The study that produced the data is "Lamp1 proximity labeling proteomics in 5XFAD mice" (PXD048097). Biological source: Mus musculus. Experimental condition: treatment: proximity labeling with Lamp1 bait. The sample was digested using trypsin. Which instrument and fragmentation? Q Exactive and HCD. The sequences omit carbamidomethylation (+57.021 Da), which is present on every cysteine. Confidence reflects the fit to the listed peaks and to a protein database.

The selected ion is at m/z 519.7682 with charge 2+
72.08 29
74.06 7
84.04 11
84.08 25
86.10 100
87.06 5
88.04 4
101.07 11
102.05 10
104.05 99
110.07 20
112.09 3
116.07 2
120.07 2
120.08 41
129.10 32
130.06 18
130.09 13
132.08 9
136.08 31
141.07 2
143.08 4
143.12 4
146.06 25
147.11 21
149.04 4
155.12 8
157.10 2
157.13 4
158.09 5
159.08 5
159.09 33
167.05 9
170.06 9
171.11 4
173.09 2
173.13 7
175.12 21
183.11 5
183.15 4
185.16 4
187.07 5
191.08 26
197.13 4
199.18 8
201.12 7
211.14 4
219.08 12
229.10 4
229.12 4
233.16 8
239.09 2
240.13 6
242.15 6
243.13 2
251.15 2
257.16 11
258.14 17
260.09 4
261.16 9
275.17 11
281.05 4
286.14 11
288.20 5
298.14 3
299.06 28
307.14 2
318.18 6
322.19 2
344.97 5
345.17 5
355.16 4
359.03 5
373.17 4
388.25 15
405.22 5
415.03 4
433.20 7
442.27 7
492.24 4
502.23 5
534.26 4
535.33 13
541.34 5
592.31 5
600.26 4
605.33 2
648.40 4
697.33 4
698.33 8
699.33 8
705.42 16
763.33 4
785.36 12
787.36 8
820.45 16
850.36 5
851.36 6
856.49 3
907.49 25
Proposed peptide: MSDGLFLQK
Posterior probability: 99%
Calculated mass: 1037.5216 Da
Precursor error: +0.3 ppm
Share of listed intensity explained: 51%
Backbone bonds with an ion: 8 of 8
Species: Mus musculus
Stretches of unproven order: none
Peak labels:
mz,ion
84.04,Imm-Q-NH3
84.08,Imm-K-NH3
86.10,Imm-L/I
88.04,Imm-D
101.07,Imm-Q
104.05,Imm-M
120.08,Imm-F
129.10,y1-H2O
130.09,y1-NH3
147.11,y1
191.08,a2
219.08,b2
257.16,y2-H2O
258.14,y2-NH3
260.09,SDG internal
275.17,y2
286.14,DGL internal
318.18,GLF internal
373.17,SDGL internal
388.25,y3
433.20,DGLF internal
535.33,y4
648.40,y5
705.42,y6
820.45,y7
907.49,y8